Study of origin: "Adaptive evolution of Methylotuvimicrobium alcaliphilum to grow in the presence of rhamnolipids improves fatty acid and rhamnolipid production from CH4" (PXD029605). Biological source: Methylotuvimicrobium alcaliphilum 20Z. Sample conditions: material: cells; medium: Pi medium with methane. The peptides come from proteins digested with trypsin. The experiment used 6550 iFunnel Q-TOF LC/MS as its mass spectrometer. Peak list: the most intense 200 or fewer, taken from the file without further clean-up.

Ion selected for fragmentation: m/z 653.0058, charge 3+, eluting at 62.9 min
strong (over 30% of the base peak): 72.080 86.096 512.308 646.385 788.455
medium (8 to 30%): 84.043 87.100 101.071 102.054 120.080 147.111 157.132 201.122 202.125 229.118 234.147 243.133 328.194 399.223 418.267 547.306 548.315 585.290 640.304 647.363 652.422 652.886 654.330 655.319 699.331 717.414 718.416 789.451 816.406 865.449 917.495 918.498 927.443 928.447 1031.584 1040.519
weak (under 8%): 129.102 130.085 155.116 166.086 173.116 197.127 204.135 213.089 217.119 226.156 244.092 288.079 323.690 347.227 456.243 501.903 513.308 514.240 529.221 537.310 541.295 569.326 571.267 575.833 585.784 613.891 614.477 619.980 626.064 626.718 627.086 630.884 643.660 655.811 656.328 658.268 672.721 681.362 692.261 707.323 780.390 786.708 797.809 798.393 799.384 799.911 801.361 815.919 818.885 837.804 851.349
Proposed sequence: VEVAIGDDQLEAAVEAISK (confidence 99%)
Mods: none; Explained intensity: 57%; Cleavages seen: 15 of 18; Precursor neutral mass: 1955.996 Da; Order taken from the database: V1-E2, V3-A4
Labelled peaks:
immonium V: 72.080
immonium E-H2O: 84.043
immonium L/I: 86.096
immonium L/I M+1: 87.100
immonium Q: 101.071
immonium E: 102.054
y1-H2O+: 129.102
y1-NH3+: 130.085
y1+: 147.111
a2+: 201.122
y2-NH3+: 217.119
b2+: 229.118
y2+: 234.147
internal LE: 243.133
internal DQ: 244.092
y6++: 323.690
y3+: 347.227
b4+: 399.223
y4+: 418.267
b5+: 512.308
b5+ M+1: 513.308
y5+: 547.306
b6+: 569.326
y6+: 646.385
y7+: 717.414
y7+ M+1: 718.416
y8+: 788.455
y8+ M+1: 789.451
b8+: 799.384
y9+: 917.495
y9+ M+1: 918.498
b9+: 927.443
b9+ M+1: 928.447
b10+: 1040.519